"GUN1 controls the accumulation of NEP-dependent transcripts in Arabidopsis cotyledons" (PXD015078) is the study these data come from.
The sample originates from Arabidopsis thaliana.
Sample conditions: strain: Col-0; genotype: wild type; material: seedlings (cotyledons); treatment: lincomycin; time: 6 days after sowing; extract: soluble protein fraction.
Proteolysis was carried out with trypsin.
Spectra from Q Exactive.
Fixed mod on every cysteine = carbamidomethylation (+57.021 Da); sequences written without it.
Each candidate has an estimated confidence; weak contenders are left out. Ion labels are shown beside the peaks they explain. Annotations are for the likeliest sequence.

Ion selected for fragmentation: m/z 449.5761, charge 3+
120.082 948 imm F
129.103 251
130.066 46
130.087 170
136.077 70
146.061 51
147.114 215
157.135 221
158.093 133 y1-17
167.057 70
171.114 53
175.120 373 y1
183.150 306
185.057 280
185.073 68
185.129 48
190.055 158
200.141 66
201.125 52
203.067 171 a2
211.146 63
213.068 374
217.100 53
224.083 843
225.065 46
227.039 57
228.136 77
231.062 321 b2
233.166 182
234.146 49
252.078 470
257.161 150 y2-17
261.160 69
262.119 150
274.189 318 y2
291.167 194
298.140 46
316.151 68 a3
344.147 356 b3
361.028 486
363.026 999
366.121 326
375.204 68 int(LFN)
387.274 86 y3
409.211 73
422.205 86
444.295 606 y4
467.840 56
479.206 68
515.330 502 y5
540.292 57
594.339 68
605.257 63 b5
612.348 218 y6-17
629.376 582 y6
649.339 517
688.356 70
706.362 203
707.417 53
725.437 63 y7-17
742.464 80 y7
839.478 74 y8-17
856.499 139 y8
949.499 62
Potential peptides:
- DDLFNINAGIVR, probability 99%
Modifications: none; Chemical formula: C59H95N17O19; Error: +5.5 ppm; Bond coverage: 10 of 11; Neutral mass: 1345.706 Da